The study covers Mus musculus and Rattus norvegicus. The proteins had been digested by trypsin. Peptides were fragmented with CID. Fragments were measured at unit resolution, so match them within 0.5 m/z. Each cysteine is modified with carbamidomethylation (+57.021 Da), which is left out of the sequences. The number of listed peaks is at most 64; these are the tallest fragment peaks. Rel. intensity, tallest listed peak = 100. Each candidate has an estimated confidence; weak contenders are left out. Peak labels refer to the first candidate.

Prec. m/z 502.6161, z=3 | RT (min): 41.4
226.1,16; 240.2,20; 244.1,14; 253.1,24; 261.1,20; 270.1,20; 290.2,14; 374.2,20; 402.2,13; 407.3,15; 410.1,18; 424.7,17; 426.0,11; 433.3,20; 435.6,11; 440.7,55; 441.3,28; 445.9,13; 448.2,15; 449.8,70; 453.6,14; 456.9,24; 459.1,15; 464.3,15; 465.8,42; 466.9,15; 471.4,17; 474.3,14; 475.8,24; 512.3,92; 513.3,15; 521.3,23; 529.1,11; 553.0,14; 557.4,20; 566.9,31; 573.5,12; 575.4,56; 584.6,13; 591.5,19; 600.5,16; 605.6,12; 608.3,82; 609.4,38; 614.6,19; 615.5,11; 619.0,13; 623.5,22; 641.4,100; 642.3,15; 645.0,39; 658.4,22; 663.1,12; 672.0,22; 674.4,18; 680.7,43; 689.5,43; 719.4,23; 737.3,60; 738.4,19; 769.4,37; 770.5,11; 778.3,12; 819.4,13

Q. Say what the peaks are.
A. 261.1 [y2 +NK] | 374.2 [y3 +L] | 521.3 [y4 +F] | 608.3 [y5 +S] | 737.3 [y6 +E] | 433.3 [y7^2+ +K] | 619.0 [y10^2+ +LEE] | 270.1 [b2 +LR] | 512.3 [b4 +LE] | 641.4 [b5 +E] | 769.4 [b6 +K] | 449.8 [b7^2+ +E] | 566.9 [b9^2+ +SF] | 623.5 [b10^2+ +L] | 680.7 [b11^2+ +N] | 244.1 [y2-NH3] | 253.1 [b2-NH3] | 513.3 [b4 M+1] | 609.4 [y5 M+1] | 642.3 [b5 M+1] | 738.4 [y6 M+1] | 770.5 [b6 M+1]

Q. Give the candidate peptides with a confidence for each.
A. LRLEEKESFLNK
Chance of being right: 99%

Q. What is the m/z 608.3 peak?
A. The peak at m/z 608.3 is assigned to y5, which represents the last 5 residues (SFLNK), charge 1+.

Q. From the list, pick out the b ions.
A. b2, b4, b5, b6, b7, b9, b10 and b11.

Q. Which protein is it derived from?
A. ERC protein 2 (Erc2, Q6PH08, Mus musculus), residues 497 to 508 (not unique: other genes encoding it, 1).